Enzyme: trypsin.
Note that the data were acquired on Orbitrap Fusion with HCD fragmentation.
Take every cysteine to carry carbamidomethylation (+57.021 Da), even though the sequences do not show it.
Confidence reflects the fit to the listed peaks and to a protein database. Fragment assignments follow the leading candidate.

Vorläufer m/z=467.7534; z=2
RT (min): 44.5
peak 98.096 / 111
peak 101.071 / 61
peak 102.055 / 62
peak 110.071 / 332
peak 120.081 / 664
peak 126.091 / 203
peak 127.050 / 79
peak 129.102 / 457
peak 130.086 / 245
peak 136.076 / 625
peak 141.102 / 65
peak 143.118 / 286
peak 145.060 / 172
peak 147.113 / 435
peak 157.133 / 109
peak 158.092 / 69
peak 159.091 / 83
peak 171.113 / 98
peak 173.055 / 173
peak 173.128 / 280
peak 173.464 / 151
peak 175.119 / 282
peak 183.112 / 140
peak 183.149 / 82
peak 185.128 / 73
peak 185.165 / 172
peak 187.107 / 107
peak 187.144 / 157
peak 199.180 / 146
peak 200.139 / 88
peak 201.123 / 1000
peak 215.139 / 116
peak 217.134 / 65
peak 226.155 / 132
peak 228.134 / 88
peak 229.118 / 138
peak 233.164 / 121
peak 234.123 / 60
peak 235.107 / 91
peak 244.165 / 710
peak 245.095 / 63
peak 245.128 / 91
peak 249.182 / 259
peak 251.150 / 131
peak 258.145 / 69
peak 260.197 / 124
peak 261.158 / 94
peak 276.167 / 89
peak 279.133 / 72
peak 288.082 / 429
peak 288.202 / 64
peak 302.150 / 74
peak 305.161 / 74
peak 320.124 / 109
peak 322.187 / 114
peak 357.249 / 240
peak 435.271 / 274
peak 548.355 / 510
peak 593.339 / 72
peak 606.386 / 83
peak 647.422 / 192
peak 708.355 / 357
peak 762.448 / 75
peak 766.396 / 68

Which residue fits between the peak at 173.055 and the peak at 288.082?
The match is aspartate (D): gap 115.027, residue mass 115.027.

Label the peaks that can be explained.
{"y1 +R": 175.119, "y2 +F": 322.187, "y3 +L": 435.271, "y4 +I": 548.355, "y5 +V": 647.422, "y6 +D": 762.448, "b2 +DG": 173.055, "b3 +D": 288.082, "y1-NH3": 158.092, "y2-NH3": 305.161, "a2": 145.060, "imm(F)": 120.081}

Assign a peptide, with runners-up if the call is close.
1. DGDVILFR (near certain, 98%)

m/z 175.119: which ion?
That's y1 at m/z 175.119, in other words the last residue (R), charge 1+.